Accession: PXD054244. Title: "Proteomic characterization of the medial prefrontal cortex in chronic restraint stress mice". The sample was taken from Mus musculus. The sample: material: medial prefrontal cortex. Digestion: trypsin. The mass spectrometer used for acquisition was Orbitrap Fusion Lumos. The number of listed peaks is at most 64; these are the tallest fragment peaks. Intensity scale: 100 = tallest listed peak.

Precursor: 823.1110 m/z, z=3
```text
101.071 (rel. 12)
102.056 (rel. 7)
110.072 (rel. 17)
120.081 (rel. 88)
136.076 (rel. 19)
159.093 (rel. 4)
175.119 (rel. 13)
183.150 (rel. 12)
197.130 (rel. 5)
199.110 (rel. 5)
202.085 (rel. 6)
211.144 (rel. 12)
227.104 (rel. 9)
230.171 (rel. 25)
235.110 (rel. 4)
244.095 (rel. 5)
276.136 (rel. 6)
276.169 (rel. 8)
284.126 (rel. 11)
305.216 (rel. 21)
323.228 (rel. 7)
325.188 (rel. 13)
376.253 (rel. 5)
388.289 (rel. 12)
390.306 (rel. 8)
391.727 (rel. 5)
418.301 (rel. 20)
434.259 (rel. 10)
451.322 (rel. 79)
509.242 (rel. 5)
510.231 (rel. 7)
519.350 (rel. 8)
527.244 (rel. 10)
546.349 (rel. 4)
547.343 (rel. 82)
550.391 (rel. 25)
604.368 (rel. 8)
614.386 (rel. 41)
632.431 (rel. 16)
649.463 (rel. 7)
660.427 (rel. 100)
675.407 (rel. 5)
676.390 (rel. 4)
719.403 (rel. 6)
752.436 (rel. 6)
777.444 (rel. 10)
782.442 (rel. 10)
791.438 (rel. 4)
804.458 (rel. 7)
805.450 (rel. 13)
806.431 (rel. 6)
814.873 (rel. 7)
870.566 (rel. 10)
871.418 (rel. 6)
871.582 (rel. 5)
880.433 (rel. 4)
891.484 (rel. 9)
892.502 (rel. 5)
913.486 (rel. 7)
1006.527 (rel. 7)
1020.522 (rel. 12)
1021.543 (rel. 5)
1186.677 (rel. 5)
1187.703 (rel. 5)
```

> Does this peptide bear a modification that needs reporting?
Yes, the following: a TMTpro tag on the N-terminus and a TMTpro tag on K15.

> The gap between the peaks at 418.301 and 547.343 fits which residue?
Observed 129.042, residue mass 129.043, matched to glutamate (E).

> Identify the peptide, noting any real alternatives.
(tmtpro)-LEIPLNSDFQDNYYK(tmtpro), probability 99%

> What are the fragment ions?
101.071 (immonium Q); 102.056 (immonium E); 120.081 (immonium F); 136.076 (immonium Y); 183.150 (internal-IP-CO); 202.085 (internal-NS); 211.144 (internal-IP); 244.095 (internal-QD); 276.136 (internal-FQ); 305.216 (cleaved tag); 325.188 (internal-PLN); 390.306 (a1); 418.301 (b1); 451.322 (y1); 519.350 (a2); 527.244 (internal-PLNSD); 547.343 (b2); 614.386 (y2); 632.431 (a3); 660.427 (b3); 777.444 (y3); 870.566 (b5); 1006.527 (y5); 1186.677 (b8)

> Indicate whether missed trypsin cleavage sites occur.
Zero missed sites.

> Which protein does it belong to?
Macrophage colony-stimulating factor 1 receptor (Csf1r, P09581), residues 244 to 258.